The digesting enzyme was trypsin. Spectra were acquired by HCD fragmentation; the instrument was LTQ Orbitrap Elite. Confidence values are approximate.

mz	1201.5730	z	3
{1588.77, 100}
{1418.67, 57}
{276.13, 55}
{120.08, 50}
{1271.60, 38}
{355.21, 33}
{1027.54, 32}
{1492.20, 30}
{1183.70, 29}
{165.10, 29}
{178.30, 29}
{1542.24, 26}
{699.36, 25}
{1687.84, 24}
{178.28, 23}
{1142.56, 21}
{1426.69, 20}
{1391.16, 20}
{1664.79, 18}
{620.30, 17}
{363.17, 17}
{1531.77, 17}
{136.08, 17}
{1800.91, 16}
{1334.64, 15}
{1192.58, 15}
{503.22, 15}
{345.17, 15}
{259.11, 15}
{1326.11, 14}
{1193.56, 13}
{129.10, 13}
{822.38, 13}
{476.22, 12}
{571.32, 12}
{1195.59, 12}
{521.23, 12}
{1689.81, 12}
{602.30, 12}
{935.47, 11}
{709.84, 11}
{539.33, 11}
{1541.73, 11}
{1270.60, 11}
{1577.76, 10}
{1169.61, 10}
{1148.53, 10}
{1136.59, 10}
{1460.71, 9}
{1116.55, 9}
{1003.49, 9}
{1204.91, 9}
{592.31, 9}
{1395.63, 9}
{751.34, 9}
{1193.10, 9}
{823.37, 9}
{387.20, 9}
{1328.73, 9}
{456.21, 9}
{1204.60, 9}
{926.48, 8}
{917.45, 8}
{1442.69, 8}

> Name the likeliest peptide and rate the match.
FQSSAVMALQEAC[+57.0215]ESYLVGLFEDTNLC[+57.0215]AIHAK [secure]

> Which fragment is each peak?
120.08 -> F immonium, 129.10 -> y1-H2O, 136.08 -> Y immonium, 259.11 -> b2-NH3, 276.13 -> b2, 345.17 -> internal SSAV, 355.21 -> y3, 363.17 -> b3, 503.22 -> b5-H2O, 521.23 -> b5, 539.33 -> y5, 592.31 -> a6, 602.30 -> b6-H2O, 620.30 -> b6, 699.36 -> y6, 709.84 -> y12 2+, 751.34 -> b7, 822.38 -> b8, 917.45 -> b9-H2O, 926.48 -> y8, 935.47 -> b9, 1027.54 -> y9, 1142.56 -> y10, 1192.58 -> b11, 1195.59 -> precursor-H2O 3+, 1270.60 -> y22 2+, 1271.60 -> y11, 1326.11 -> y23-NH3 2+, 1334.64 -> y23 2+, 1391.16 -> y24 2+, 1418.67 -> y12, 1426.69 -> y25 2+, 1492.20 -> y26 2+, 1531.77 -> y13, 1541.73 -> y27 2+, 1542.24 -> y27 2+ isotope, 1588.77 -> y14, 1687.84 -> y15, 1800.91 -> y16

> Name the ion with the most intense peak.
m/z 1588.77 is y14: the last 14 residues (GLFEDTNLCAIHAK), charge 1+.